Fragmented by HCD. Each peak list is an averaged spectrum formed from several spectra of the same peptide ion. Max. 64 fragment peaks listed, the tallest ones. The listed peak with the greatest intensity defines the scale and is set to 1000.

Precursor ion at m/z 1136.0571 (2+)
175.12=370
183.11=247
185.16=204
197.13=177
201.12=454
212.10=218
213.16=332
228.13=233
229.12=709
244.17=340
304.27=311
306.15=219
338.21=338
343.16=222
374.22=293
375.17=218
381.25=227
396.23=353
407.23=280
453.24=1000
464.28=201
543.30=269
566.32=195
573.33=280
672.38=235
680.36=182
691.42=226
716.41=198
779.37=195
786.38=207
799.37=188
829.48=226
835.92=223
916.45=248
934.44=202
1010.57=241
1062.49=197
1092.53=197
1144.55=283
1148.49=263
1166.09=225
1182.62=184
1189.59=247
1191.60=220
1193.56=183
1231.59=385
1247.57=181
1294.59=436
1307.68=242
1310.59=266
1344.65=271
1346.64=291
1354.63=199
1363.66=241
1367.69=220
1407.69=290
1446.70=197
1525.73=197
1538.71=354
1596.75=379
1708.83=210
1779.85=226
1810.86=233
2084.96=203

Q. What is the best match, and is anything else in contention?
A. YAASVAGLMITTEC(cam)MVTDLPK
Est. probability: 99%
Other possibilities: none found

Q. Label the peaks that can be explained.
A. 244.17 [y2] | 573.33 [y5] | 672.38 [y6] | 1092.53 [y9] | 1193.56 [y10] | 1294.59 [y11] | 1407.69 [y12] | 1538.71 [y13] | 1708.83 [y15] | 1779.85 [y16] | 306.15 [b3] | 786.38 [y7-NH3] | 375.17 [b4-H2O]

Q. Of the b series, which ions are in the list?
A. b3.

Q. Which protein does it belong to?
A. Chaperonin GroEL (groEL, P0A6F5), residues 506 to 526.

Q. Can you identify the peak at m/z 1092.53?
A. m/z 1092.53 corresponds to y9, i.e. the last 9 residues (ECMVTDLPK), charge 1+.